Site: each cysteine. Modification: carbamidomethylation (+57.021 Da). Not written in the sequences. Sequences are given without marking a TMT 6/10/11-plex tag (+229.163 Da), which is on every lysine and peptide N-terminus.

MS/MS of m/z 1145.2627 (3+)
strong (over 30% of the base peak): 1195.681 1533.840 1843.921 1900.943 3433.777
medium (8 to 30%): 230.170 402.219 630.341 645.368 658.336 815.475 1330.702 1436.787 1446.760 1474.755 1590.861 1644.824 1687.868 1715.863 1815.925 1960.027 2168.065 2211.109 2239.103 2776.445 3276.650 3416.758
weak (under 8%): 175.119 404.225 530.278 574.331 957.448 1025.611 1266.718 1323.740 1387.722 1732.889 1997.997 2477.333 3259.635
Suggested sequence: no confident match

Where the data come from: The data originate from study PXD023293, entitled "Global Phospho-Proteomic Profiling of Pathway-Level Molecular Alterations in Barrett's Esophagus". In terms of species, the sample is from Homo sapiens. Conditions of this sample: material: esophageal biopsy; multiplexed: Barrett's esophagus, paired adjacent normal and non-Barrett's control biopsies. Digest: trypsin. These spectra were measured on Q Exactive HF-X. These are deconvoluted peaks, so an ion of higher charge, the precursor included, can appear at its 1+ m/z.